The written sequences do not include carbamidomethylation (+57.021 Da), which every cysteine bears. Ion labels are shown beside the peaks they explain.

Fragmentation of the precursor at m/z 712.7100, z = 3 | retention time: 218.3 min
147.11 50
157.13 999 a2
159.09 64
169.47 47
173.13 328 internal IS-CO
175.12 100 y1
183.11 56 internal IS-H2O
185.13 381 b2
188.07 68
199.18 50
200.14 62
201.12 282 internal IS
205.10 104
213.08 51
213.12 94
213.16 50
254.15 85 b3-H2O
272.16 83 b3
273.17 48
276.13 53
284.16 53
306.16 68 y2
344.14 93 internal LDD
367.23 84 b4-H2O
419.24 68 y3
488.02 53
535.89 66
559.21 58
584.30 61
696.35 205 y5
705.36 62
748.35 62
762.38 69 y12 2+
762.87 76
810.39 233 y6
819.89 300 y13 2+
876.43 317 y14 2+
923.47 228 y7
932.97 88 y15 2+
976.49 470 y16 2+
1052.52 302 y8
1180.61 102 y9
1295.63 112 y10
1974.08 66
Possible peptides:
1. AISLLDDLDKELNNYIMR | good
Modified residues: none
Theoretical neutral mass: 2135.0933 Da
Error: +7.0 ppm
Share of listed intensity explained: 80%
Bonds covered: 14 of 17
From protein: Nucleolar protein 58 (NOP58, Q9Y2X3)
Species: Homo sapiens
Measured neutral mass: 2135.108 Da
Residues the ladder does not order: A1-I2, D7-L8, N14-Y15

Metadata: Sample organism: Homo sapiens. Recorded for this sample: material: cultured cells; medium: RPMI 1640 with 10% fetal calf serum. These are HCD spectra.